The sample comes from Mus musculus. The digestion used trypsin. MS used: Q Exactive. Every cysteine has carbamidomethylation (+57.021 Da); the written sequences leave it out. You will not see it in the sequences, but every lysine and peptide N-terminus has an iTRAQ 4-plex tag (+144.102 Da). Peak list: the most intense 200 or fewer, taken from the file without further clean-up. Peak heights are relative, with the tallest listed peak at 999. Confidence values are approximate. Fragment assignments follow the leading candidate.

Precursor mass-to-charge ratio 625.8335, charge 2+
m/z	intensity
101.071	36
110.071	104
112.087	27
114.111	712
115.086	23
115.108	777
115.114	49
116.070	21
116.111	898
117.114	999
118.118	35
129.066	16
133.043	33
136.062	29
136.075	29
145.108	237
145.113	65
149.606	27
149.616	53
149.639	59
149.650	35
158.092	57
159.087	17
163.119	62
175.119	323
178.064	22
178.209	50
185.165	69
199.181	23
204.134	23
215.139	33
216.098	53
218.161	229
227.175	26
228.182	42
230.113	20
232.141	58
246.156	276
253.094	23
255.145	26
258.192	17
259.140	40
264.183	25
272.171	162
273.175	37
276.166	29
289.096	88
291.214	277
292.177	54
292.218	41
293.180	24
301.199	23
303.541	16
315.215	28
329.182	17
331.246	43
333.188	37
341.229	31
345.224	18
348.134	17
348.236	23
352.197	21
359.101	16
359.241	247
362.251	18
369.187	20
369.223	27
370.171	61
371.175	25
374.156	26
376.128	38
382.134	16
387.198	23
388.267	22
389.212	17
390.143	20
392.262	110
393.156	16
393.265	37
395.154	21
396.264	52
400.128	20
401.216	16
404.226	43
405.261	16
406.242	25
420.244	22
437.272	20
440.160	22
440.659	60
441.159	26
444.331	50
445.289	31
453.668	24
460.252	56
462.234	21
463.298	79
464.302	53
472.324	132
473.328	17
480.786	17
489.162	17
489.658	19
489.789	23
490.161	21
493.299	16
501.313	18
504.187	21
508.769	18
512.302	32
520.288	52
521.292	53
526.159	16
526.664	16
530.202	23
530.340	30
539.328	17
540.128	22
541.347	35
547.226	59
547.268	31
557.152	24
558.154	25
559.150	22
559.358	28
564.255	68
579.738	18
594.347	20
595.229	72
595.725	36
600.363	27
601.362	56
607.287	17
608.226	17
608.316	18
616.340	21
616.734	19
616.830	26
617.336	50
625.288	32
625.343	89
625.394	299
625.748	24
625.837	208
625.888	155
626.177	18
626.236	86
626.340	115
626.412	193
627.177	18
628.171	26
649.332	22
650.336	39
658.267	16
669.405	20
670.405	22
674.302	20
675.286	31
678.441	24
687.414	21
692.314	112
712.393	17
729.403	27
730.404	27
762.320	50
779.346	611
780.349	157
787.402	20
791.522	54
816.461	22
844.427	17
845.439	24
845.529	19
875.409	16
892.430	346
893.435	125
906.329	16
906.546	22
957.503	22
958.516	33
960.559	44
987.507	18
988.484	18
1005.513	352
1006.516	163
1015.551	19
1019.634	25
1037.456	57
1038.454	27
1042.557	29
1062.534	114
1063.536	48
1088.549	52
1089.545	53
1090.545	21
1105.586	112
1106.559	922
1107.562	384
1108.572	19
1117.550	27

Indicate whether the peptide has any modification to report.
None.

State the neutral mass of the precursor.
With 1.00728 as the proton mass, (m/z − 1.00728) × 2 = 1249.652 Da.

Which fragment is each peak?
101.071 is immonium Q; 112.087 is immonium R-NH3; 114.111 is reporter; 115.108 is reporter; 115.114 is reporter; 116.111 is reporter; 117.114 is reporter; 118.118 is reporter isotope; 133.043 is immonium C(cam); 145.108 is tag ion; 158.092 is y1-NH3+; 175.119 is y1+; 199.181 is int(LI-CO); 216.098 is int(SQ); 218.161 is a1+; 227.175 is int(LI); 230.113 is int(QT); 246.156 is b1+; 259.140 is y2-NH3+; 276.166 is y2+; 289.096 is int(QC); 329.182 is int(ISQ); 331.246 is a2+; 341.229 is b2-H2O+; 359.241 is b2+; 376.128 is int(SQC); 387.198 is y3-NH3+; 390.143 is int(CQT); 404.226 is y3+; 444.331 is a3+; 472.324 is b3+; 473.328 is b3+ isotope; 504.187 is int(SQCQ); 541.347 is b4-H2O+; 547.226 is y4-NH3+; 559.358 is b4+; 564.255 is y4+; 616.830 is precursor-H2O++; 625.837 is precursor++; 669.405 is b5-H2O+; 674.302 is y5-H2O+; 675.286 is y5-NH3+; 687.414 is b5+; 692.314 is y5+; 762.320 is y6-NH3+; 779.346 is y6+; 780.349 is y6+ isotope; 875.409 is y7-NH3+; 892.430 is y7+; 893.435 is y7+ isotope; 957.503 is b7-H2O+; 987.507 is y8-H2O+; 988.484 is y8-NH3+; 1005.513 is y8+; 1006.516 is y8+ isotope

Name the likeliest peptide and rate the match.
TLISQCQTR - 0.99

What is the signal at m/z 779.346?
m/z 779.346 represents y6+, namely the last 6 residues (SQCQTR), charge 1+.

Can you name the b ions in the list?
b1, b2, b3, b4 and b5.